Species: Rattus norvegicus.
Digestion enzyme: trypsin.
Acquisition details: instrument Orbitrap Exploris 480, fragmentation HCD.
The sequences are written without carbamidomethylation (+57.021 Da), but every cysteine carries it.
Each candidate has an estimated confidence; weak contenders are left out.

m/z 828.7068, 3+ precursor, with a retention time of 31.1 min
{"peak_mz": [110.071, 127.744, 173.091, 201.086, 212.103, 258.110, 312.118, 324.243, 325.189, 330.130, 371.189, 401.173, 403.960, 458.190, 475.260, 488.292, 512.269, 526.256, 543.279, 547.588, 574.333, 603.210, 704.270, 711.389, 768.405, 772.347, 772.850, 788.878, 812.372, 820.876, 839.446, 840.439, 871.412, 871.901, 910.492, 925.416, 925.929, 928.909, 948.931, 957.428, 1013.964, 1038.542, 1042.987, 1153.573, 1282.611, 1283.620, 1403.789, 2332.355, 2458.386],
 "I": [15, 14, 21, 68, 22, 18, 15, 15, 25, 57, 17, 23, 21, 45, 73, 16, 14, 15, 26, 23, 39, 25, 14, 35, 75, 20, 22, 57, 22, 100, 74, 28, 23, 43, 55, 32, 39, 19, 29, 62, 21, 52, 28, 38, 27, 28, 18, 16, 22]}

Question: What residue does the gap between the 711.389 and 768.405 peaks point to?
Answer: Between the peaks lies a gap of 57.016, matching glycine (G), for which the residue mass is 57.021.

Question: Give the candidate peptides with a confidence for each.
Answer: AEEAGIGDTPNM[Oxidation]EDQAAGHVTQAR (confidence 99%)

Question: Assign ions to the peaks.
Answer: 110.071 is imm H, 173.091 is a2, 201.086 is b2, 212.103 is int PN, 258.110 is int EAG, 312.118 is b3-H2O, 330.130 is b3, 371.189 is int EAGI, 401.173 is b4, 458.190 is b5, 475.260 is y4, 574.333 is y5, 603.210 is int PNM[Oxidation]ED, 711.389 is y6, 768.405 is y7, 772.347 is y14^2, 772.850 is y14^2+i, 788.878 is y15-CH4SO^2, 812.372 is y15-NH3^2, 820.876 is y15^2, 839.446 is y8, 871.412 is y16^2, 910.492 is y9, 928.909 is y17^2, 957.428 is y18^2, 1013.964 is y19^2, 1038.542 is y10, 1153.573 is y11, 1282.611 is y12, 1283.620 is y12+i

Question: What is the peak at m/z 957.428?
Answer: Identity of m/z 957.428: y18^2 - the last 18 residues (GDTPNMEDQAAGHVTQAR), charge 2+.

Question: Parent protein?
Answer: Microtubule-associated protein TAU (Q3S2J1), residues 64 to 87 (shared; other genes: 1).